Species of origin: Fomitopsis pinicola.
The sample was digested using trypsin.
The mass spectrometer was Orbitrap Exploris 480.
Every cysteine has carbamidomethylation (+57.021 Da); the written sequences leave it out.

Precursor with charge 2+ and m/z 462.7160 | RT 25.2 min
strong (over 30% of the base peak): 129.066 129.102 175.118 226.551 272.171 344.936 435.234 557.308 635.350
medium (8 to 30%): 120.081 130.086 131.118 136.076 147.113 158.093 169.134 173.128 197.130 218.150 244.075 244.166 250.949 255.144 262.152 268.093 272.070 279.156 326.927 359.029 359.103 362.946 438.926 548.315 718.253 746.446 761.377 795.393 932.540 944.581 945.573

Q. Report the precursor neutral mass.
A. Applying (m/z − 1.00728) × 2 yields 923.417 Da.

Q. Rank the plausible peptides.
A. {"ECSLYPR": 0.99}

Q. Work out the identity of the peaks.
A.
| m/z | ion |
|---|---|
| 175.12 | y1 |
| 272.17 | y2 |
| 435.23 | y3 |
| 548.32 | y4 |
| 635.35 | y5 |
| 158.09 | y1-NH3 |
| 255.14 | y2-NH3 |
| 272.07 | b2-H2O |
| 359.10 | b3-H2O |
| 136.08 | imm. Y |

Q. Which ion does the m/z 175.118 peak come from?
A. The peak at m/z 175.118 is y1: the last residue (R), charge 1+.

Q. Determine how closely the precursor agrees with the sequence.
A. Since the calculated m/z is 462.7158, the error works out to +0.4 ppm.

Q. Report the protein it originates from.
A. asparagine--tRNA ligase (DAEQUDRAFT_723101, A0A165SRT4, Daedalea quercina), residues 559 to 565; it is shared, with other genes numbering 1.

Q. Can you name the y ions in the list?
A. y1, y2, y3, y4 and y5.